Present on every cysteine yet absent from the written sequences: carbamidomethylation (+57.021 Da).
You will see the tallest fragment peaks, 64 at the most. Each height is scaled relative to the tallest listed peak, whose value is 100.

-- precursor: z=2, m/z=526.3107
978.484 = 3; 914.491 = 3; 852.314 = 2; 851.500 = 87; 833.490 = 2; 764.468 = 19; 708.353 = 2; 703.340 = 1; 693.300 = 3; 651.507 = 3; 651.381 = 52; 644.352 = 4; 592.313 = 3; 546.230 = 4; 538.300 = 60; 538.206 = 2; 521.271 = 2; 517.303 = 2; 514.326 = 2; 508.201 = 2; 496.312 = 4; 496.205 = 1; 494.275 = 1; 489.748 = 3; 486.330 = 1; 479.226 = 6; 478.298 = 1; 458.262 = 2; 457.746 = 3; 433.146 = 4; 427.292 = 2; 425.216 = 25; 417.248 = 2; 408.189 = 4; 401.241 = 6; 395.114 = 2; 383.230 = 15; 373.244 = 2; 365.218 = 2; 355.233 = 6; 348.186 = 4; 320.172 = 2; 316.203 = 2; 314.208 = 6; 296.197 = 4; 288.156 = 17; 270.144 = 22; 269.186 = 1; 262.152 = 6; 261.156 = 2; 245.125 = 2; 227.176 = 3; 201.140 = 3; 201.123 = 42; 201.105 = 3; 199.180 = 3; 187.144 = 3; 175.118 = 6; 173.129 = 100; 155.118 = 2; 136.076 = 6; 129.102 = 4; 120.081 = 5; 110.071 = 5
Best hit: SLSLILYSR (firm)
Modifications: none
Monoisotopic mass: 1050.6073 Da
Error: -0.5 ppm
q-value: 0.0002
Protein match: Vitamin D-binding protein (Gc, P21614)
Location: 42-50
Species: Mus musculus
Measured neutral mass: 1050.607 Da
Order not shown by the fragments: S1-L2
Identified fragments:
immonium Y 136.076
a2+ 173.129
y1+ 175.118
int(LI-CO) 199.180
b2+ 201.123
int(LI) 227.176
y2-NH3+ 245.125
y2+ 262.152
b3-H2O+ 270.144
b3+ 288.156
int(LSL-H2O) 296.197
int(LSL) 314.208
a4+ 373.244
b4-H2O+ 383.230
b4+ 401.241
y3-NH3+ 408.189
y7-H2O++ 417.248
y3+ 425.216
int(LSLI) 427.292
a5+ 486.330
b5-H2O+ 496.312
b5+ 514.326
parent-H2O++ 517.303
y4-NH3+ 521.271
y4+ 538.300
y5+ 651.381
y6+ 764.468
y7-H2O+ 833.490
y7+ 851.500

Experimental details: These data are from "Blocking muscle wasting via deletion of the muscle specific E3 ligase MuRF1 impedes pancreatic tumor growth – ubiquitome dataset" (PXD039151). Organism(s): Mus musculus. Recorded for this sample: material: tibialis anterior muscle (pooled); extract: diGly (K-ε-GG) ubiquitin remnant peptide enrichment. The peptides result from digestion with trypsin. Run on Orbitrap Fusion Lumos, fragmented with HCD.